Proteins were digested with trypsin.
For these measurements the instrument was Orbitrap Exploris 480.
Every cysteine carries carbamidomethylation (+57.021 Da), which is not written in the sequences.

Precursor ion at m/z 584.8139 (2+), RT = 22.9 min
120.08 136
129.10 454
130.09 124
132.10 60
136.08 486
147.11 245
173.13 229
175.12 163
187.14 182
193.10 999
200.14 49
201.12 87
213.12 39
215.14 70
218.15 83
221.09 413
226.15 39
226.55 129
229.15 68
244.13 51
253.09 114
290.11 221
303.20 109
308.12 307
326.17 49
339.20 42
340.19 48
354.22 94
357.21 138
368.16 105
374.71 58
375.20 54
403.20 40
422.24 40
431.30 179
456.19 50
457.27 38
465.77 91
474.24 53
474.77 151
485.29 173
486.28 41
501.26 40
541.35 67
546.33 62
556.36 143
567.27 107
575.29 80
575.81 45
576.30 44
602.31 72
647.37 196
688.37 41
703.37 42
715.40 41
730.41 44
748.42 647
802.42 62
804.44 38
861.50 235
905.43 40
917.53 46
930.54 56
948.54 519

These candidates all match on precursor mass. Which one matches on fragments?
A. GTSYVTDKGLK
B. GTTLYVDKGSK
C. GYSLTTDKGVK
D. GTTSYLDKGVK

C, namely GYSLTTDKGVK. For the b and y ions, the match counts are 1 for A, 1 for B, 11 for C and 4 for D.

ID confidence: almost certain
Ion assignments:
| m/z | ion |
|---|---|
| 129.10 | y1-H2O |
| 130.09 | y1-NH3 |
| 136.08 | imm. Y |
| 147.11 | y1 |
| 173.13 | int SL-CO |
| 187.14 | int LT-CO |
| 193.10 | a2 |
| 201.12 | int SL |
| 215.14 | int LT |
| 221.09 | b2 |
| 229.15 | y2-NH3 |
| 244.13 | int DK |
| 290.11 | b3-H2O |
| 303.20 | y3 |
| 308.12 | b3 |
| 374.71 | y7 2+ |
| 403.20 | b4-H2O |
| 465.77 | y9-H2O 2+ |
| 474.77 | y9 2+ |
| 546.33 | y5 |
| 575.81 | prec-H2O 2+ |
| 576.30 | prec-NH3 2+ |
| 647.37 | y6 |
| 730.41 | y7-H2O |
| 748.42 | y7 |
| 861.50 | y8 |
| 905.43 | b9-H2O |
| 948.54 | y9 |